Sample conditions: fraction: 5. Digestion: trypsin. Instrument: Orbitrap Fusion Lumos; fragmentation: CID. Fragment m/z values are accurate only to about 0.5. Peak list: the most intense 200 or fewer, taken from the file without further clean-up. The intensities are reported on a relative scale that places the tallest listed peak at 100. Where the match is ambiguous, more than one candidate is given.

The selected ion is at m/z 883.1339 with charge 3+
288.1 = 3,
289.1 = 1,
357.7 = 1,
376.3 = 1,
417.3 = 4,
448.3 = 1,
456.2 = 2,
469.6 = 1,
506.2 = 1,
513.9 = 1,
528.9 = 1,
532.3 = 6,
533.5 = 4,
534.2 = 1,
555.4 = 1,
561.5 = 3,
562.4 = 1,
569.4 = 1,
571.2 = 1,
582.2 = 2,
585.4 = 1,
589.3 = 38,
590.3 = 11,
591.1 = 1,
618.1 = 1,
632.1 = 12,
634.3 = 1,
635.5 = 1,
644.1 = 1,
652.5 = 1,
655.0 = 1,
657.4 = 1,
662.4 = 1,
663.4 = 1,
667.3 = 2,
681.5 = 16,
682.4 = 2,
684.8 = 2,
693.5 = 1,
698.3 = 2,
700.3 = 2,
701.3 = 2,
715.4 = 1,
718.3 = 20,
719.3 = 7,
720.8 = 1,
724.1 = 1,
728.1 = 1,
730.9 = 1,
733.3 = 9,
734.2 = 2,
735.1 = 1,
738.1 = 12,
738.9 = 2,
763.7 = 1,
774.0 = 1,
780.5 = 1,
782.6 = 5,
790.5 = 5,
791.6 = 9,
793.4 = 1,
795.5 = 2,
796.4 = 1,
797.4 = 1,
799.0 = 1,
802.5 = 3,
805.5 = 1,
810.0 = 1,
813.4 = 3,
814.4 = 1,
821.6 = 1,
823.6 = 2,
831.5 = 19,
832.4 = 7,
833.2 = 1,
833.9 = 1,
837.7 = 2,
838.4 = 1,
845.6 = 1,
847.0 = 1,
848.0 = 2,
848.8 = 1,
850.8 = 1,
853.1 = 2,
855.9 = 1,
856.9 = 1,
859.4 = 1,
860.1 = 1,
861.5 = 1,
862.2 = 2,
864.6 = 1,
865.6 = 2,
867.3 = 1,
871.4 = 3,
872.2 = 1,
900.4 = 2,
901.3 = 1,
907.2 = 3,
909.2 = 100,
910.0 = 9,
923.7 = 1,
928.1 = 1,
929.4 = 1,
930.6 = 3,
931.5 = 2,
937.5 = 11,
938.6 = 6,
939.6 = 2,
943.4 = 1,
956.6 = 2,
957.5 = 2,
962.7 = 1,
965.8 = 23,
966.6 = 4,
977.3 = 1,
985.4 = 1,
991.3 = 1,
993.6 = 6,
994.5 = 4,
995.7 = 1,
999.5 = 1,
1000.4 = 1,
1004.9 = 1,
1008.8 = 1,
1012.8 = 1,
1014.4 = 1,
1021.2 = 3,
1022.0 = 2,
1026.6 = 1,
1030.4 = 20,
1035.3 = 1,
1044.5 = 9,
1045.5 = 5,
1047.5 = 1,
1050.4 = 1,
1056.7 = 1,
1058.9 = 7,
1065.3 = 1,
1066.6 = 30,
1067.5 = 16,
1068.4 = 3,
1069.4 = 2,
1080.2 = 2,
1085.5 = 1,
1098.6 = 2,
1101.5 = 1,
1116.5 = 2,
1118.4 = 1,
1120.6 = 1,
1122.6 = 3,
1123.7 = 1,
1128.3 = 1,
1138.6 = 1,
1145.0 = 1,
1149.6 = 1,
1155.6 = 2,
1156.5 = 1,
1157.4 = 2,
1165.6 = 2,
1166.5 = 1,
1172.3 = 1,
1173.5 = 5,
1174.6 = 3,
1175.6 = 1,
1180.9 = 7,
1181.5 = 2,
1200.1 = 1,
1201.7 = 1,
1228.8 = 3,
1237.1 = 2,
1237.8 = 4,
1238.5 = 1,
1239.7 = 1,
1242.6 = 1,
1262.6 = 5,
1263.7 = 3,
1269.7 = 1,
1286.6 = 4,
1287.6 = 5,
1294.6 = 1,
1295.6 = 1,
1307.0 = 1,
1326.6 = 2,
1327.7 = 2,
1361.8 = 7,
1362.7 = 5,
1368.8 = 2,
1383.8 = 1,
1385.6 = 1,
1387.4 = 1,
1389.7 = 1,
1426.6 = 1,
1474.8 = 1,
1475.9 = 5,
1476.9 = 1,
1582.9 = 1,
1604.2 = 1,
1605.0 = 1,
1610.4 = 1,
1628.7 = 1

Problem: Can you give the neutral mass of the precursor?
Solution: Mass (neutral) 2646.380 Da, computed as (m/z − 1.00728) × 3.

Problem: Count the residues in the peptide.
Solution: Length: 22 residues.

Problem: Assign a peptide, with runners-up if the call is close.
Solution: [+229.1629]-SMITAGFEPVVIENVLEGDELR 99%

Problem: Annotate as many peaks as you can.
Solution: y2 (288.1), y3 (417.3), y4 (532.3), y5 (589.3), y6 (718.3), y7 (831.5), y8 (930.6), y9 (1044.5), y10 (1173.5), y11 (1286.6), y14++ (791.6), y18++ (993.6), b3 (561.5), b5 (733.3), b6 (790.5), b7 (937.5), b8 (1066.6), b10 (1262.6), b10++ (632.1), b11 (1361.8), b11++ (681.5), b12++ (738.1), b13++ (802.5), b15++ (909.2), b16++ (965.8), b17++ (1030.4), b21++ (1237.1), y7-H2O (813.4), y10-H2O (1155.6), b16-H2O++ (956.6), b17-H2O++ (1021.2), b3 iso1 (562.4), y5 iso1 (590.3), y6 iso1 (719.3), b5 iso1 (734.2), y7-H2O iso1 (814.4), y7 iso1 (832.4), y8 iso1 (931.5), b7 iso1 (938.6), y9 iso1 (1045.5), b8 iso1 (1067.5), y10-H2O iso1 (1156.5), y10 iso1 (1174.6), b10 iso1 (1263.7), b11 iso1 (1362.7)